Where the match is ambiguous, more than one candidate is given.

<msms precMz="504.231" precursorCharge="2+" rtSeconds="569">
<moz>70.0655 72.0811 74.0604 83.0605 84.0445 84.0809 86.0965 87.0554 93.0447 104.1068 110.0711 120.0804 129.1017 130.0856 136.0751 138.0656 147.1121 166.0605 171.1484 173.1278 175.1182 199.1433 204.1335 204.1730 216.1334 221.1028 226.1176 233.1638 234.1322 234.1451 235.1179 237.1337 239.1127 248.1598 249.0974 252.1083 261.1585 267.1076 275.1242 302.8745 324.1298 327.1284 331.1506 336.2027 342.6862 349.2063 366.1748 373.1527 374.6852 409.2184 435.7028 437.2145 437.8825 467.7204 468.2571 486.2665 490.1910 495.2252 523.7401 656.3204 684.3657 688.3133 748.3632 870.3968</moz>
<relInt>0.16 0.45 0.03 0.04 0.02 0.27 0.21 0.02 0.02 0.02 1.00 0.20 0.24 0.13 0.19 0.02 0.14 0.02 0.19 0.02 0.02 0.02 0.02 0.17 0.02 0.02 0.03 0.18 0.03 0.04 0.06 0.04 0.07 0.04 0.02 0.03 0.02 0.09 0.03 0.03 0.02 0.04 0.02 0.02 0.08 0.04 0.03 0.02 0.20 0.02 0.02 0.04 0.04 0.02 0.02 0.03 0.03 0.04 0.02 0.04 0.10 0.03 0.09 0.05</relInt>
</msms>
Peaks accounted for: 70.0655 is P immonium, 84.0809 is K-NH3 immonium, 87.0554 is N immonium, 110.0711 is H immonium, 120.0804 is F immonium, 129.1017 is y1-H2O, 130.0856 is y1-NH3, 136.0751 is Y immonium, 147.1121 is y1, 216.1334 is y2-H2O, 234.1451 is y2, 235.1179 is b2, 327.1284 is internal PND, 331.1506 is b3-H2O, 435.7028 is y7^2, 490.1910 is internal PNDY, 495.2252 is precursor-H2O^2, 870.3968 is y7
Interpretation: HPNDYFSK
Certainty: 95%
Modifications: none | Formula: C46H62N12O14 | Theoretical neutral mass: 1006.4508 Da | Matched intensity: 49% | Cleavages seen: 4 of 7 | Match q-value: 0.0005 | Organism: Mus musculus | Precursor neutral mass: 1006.447 Da

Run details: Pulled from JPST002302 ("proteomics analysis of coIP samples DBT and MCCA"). Species: Mus musculus. Recorded for this sample: genotype: wild type; treatment: anti-MCCA antibody pull-down. The proteins underwent trypsin digestion. Spectra from Q Exactive, fragmentation method HCD.